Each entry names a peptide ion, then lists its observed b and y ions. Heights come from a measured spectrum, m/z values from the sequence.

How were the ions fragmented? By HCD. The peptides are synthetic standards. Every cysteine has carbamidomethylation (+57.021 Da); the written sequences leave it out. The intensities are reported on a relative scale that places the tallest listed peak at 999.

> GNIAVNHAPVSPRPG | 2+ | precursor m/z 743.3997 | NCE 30
172.072 170 b2
173.092 60 y2
285.156 280 b3
356.193 360 b4
426.246 120 y4
455.261 90 b5
459.251 100 y9++
513.278 110 y5
516.273 120 y10++
565.807 60 y11++
569.304 60 b6
601.325 190 y12++
612.346 30 y6
657.357 70 b13++
657.867 160 y13++
706.363 200 b7
709.399 999 y7
777.400 400 b8
780.436 440 y8
917.495 320 y9
973.521 60 b10
1031.538 460 y10
1060.553 50 b11
1130.607 180 y11
1201.644 120 y12

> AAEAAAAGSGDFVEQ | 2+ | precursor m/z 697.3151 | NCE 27
143.081 100 b2
147.076 999 y1
272.124 170 b3
276.119 260 y2
343.161 240 b4
414.198 280 b5
485.235 320 b6
556.273 260 b7
613.294 110 b8
637.283 40 y5
700.326 70 b9
838.358 140 y8
872.374 140 b11
909.395 100 y9
1019.443 240 b12
1118.511 160 b13

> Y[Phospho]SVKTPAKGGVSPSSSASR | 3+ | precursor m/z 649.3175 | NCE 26
175.119 10 y1
331.069 60 b2
333.188 20 y3
346.172 190 y7++
389.688 150 y8++
420.220 40 y4
430.137 70 b3
478.236 50 b8++
496.244 50 y11++
506.747 80 b9++
507.252 90 y5
535.258 90 b10++
558.232 140 b4
560.291 160 y12++
584.792 330 b11++
594.284 80 y6
595.810 10 y13++
628.308 460 b12++
644.336 529 y14++
659.280 230 b5
676.834 50 b13++
691.337 999 y7
694.860 390 y15++
720.350 40 b14++
758.908 260 y16++
778.369 769 y8
808.442 40 y17++
827.370 210 b7
877.437 90 y9
934.459 100 y10
955.465 80 b8
991.480 260 y11
1168.576 60 b11
1255.608 20 b12